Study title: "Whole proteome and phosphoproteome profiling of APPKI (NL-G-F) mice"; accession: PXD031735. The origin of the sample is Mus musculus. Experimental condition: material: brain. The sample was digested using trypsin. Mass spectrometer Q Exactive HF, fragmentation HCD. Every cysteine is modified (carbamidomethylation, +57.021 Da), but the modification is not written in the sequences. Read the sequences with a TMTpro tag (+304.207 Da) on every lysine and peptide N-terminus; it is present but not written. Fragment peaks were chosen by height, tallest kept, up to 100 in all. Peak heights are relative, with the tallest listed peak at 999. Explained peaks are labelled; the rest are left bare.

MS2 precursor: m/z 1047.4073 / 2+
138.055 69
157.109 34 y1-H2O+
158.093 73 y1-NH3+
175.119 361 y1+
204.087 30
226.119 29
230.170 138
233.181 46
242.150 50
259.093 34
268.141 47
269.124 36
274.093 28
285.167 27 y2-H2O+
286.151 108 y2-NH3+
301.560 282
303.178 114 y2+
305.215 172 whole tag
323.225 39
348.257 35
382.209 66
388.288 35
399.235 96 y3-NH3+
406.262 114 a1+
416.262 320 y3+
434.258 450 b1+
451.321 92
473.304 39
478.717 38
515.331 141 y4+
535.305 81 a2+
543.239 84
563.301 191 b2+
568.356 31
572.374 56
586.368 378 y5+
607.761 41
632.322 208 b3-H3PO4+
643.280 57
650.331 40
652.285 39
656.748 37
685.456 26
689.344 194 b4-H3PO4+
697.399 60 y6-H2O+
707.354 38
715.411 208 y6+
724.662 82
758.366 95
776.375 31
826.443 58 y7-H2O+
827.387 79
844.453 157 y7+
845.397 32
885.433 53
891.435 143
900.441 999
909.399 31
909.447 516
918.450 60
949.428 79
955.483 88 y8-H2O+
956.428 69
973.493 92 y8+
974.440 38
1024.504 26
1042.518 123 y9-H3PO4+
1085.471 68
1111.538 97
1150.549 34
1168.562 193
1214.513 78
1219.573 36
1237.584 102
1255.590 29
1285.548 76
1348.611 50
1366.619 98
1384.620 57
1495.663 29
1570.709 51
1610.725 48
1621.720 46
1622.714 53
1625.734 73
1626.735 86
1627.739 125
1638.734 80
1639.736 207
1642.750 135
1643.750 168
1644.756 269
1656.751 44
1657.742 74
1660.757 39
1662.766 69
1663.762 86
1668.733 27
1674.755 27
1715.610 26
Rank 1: EES[Phospho]GS[Phospho]S[Phospho]EEEAVLQR - 0.65
Measured neutral mass: 2092.800 Da